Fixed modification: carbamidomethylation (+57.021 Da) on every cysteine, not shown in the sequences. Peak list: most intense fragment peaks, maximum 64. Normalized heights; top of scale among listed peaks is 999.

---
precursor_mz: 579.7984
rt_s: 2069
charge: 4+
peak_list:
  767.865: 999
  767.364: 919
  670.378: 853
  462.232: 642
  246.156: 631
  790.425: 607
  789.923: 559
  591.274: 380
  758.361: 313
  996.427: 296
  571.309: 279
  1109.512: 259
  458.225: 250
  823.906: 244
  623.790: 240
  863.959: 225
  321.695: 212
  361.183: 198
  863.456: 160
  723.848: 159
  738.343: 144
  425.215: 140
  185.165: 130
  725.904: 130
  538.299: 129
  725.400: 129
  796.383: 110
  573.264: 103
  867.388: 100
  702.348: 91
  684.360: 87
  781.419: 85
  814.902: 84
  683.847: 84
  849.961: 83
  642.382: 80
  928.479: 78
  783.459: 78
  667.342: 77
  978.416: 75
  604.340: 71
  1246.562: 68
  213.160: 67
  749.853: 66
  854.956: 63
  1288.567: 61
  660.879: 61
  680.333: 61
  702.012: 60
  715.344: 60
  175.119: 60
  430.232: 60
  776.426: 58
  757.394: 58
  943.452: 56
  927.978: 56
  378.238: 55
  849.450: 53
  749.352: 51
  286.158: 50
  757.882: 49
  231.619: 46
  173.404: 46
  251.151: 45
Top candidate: LVKDDVLSSIHIEEFETDAR - confident, 99%
Modified residues: none
Error: -0.0 ppm
Intensity explained: 86%
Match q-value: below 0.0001
Protein's organism: Ferrimicrobium acidiphilum
Order taken from the database: L1-V2, K3-D5
Fragment annotation: y1 = 175.119, y2 = 246.156, y3 = 361.183, y4 = 462.232, y4++ = 231.619, y5 = 591.274, y6 = 738.343, y7 = 867.388, y8 = 996.427, y9 = 1109.512, y10 = 1246.562, y10++ = 623.790, y11++ = 680.333, y12++ = 723.848, y13++ = 767.364, y14++ = 823.906, y18+++ = 702.012, b2 = 213.160, b5 = 571.309, b5++ = 286.158, b6 = 670.378, b7 = 783.459, b11++ = 604.340, b12++ = 660.879, b13++ = 725.400, b14++ = 789.923, b15++ = 863.456, b16++ = 927.978, y5-H2O = 573.264, y8-H2O = 978.416, y13-H2O++ = 758.361, y14-H2O++ = 814.902, a2 = 185.165, a6 = 642.382, int IH = 251.151, int SSIH = 425.215, int VKDD = 458.225, y18+++ isotope = 702.348, b13++ isotope = 725.904, y13++ isotope = 767.865, b14++ isotope = 790.425, b15++ isotope = 863.959, b16++ isotope = 928.479

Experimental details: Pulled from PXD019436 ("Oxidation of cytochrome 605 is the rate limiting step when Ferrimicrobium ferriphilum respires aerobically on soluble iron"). The sample under study is from Ferrimicrobium acidiphilum DSM 19497. Sample conditions: strain: DSM 19497; material: cells. The digest was prepared with trypsin. Peptides were fragmented with HCD and the spectra were recorded on Orbitrap Fusion.